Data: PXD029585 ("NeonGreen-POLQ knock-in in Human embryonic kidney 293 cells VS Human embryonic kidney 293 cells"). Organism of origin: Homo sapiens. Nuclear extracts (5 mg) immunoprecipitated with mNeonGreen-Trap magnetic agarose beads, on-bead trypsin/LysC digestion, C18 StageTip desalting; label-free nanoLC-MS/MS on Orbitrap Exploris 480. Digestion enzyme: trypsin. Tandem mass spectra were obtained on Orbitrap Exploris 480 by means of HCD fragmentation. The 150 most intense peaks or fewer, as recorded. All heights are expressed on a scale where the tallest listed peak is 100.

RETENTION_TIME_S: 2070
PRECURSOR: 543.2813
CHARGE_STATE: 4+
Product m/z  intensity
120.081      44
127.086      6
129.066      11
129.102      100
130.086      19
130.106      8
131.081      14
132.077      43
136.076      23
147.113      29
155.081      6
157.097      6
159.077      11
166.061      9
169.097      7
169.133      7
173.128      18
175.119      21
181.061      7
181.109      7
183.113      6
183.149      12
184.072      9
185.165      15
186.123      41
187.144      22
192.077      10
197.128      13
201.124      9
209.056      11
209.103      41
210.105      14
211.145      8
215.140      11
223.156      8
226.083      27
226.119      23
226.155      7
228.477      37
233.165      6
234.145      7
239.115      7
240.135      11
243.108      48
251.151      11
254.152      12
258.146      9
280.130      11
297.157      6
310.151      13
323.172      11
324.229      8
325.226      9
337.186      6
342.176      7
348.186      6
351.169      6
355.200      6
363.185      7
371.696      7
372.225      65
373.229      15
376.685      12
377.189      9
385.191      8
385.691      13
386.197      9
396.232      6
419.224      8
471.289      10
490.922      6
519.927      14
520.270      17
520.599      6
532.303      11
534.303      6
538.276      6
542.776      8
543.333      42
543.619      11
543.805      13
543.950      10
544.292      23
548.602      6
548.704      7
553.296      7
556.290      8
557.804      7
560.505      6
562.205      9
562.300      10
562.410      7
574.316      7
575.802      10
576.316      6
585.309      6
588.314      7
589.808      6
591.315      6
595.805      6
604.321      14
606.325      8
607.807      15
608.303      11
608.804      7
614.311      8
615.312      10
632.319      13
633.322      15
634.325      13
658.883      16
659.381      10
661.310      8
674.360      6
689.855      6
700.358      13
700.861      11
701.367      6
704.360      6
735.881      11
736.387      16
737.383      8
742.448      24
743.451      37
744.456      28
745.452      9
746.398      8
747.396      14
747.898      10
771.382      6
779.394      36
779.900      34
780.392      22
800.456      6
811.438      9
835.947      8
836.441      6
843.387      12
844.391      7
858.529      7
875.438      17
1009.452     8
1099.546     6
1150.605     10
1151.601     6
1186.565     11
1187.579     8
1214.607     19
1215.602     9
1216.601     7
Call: NQVGTISAGKPM(ox)FSHQVPQK 90%
Mods: oxidation on M12
Formula: C94H152N28O29S
Calculated monoisotopic mass: 2169.1001 Da
Precursor error: -1.8 ppm
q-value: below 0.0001
Residues whose order the peaks leave open: N1-Q2, A8-K10, P11-Q16, P18-Q19
Ions assigned: immonium F 120.081, y1-H2O 129.102, y1-NH3 130.086, y1-H2O isotope 130.106, y1 147.113, b2-NH3 226.083, b2 243.108, y2-NH3 258.146, b3 342.176, y3-NH3 355.200, y3 372.225, y3 isotope 373.229, y4 471.289, y13^3 490.922, y14^3 519.927, y10-CH4SO^2 575.802, y16^3 591.315, y10^2 607.807, y10^2 isotope 608.303, y10^2 2nd isotope 608.804, b7 700.358, b7 isotope 701.367, y13^2 735.881, y13^2 isotope 736.387, y14-CH4SO^2 747.396, y14-CH4SO^2 isotope 747.898, y14^2 779.394, y14^2 isotope 779.900, y15^2 835.947, y15^2 isotope 836.441, y9-H2O 1099.546, y10-CH4SO 1150.605, y10-CH4SO isotope 1151.601, y10 1214.607, y10 isotope 1215.602, y10 2nd isotope 1216.601